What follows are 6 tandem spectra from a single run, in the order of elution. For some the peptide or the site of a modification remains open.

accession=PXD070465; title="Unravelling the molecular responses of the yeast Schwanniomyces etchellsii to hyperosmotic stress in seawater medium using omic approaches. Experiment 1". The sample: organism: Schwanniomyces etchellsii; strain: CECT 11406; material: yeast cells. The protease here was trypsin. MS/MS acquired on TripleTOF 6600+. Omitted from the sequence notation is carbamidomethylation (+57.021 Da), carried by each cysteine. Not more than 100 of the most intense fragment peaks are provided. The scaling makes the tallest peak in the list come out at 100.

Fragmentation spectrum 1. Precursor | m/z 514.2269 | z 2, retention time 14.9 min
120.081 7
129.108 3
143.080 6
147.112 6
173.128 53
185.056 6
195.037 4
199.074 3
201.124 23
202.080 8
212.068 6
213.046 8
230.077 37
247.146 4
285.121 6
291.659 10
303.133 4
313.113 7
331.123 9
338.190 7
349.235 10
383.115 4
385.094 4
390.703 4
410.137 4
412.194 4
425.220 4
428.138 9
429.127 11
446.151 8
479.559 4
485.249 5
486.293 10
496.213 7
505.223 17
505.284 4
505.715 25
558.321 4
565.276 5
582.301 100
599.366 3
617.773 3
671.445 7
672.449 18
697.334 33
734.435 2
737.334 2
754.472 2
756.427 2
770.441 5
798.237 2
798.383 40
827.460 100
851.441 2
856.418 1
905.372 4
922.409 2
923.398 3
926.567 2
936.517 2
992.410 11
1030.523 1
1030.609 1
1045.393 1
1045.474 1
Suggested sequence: DNTDPFYR
ID confidence: 0.70
Lower-ranked matches: another sequence or form (confidence 0.30)
Peaks accounted for:
120.081  immonium F
202.080  a2+
212.068  b2-H2O+
230.077  b2+
291.659  y4++
303.133  a3+
313.113  b3-H2O+
331.123  b3+
428.138  b4-H2O+
429.127  b4-NH3+
446.151  b4+
485.249  y3+
505.223  precursor-H2O++
505.715  precursor-NH3++
565.276  y4-NH3+
582.301  y4+
697.334  y5+
798.383  y6+

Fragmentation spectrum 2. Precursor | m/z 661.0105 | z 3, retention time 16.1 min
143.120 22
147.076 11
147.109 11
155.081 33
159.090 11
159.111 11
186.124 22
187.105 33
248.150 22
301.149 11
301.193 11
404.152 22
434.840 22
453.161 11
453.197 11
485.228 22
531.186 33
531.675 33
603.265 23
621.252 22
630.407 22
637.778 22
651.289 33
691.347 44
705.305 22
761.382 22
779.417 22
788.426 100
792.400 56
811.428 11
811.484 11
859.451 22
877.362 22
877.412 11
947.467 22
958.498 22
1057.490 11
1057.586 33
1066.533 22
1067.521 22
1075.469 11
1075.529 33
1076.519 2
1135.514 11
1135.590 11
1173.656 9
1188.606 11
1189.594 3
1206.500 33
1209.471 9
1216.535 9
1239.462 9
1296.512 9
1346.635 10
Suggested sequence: KGGKYCVLQIDPNYTPK
ID confidence: 0.40
Lower-ranked matches: another sequence or form (confidence 0.60)
Peaks accounted for:
186.124  b2+
947.467  y8+
1075.529  y9+
1188.606  y10+

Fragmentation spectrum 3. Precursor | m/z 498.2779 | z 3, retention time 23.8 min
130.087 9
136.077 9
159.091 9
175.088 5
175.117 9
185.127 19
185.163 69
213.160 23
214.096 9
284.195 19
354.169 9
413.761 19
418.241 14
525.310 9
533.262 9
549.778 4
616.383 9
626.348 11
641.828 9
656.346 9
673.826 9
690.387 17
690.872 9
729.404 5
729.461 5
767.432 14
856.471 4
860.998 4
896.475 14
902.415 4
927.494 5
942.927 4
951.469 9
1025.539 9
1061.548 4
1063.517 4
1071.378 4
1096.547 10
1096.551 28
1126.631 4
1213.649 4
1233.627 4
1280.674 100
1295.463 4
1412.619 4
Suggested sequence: LVALAEEIESKYK
ID confidence: 0.85
Lower-ranked matches: another sequence or form (confidence 0.15)
Modified residues: none
Peaks accounted for:
130.087  y1-NH3+
136.077  immonium Y
185.127  internal AL
185.163  a2+
213.160  b2+
284.195  b3+
525.310  y4+
690.387  y12++
767.432  y6+
896.475  y7+
1096.551  y9+
1280.674  y11+

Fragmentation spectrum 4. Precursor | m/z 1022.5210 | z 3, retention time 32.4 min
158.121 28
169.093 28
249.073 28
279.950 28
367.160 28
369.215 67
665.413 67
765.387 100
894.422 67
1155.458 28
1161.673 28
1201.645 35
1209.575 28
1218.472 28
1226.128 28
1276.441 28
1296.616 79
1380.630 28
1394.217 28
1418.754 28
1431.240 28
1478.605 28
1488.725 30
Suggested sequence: TPVKAPAPYEFPALSSISSDELVNSNFGK
ID confidence: 0.60
Lower-ranked matches: another sequence or form (confidence 0.40)
Peaks accounted for:
369.215  internal PALS
765.387  y7+
1201.645  b11+
1209.575  y11+
1296.616  y12+

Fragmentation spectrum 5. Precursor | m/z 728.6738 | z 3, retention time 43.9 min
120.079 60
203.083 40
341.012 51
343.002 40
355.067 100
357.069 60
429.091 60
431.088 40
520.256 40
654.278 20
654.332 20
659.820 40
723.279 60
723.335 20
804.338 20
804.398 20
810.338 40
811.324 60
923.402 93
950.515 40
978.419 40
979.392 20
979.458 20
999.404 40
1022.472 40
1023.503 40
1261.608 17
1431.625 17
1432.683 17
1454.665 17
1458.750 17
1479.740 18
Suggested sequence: ALPENEVFDFVLSCWDSR
ID confidence: 0.60
Lower-ranked matches: another sequence or form (confidence 0.40)
Peaks accounted for:
120.079  immonium F
723.279  y5+
923.402  y7+
1022.472  y8+
1261.608  b11+
1431.625  y11+

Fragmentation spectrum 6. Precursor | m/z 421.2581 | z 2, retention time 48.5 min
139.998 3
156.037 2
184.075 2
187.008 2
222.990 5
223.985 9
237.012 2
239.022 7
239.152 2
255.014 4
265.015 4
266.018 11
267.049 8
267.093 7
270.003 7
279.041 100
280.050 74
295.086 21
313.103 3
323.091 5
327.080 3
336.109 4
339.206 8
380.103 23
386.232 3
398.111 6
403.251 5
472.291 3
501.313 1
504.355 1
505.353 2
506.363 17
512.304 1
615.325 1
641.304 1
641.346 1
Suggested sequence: unidentified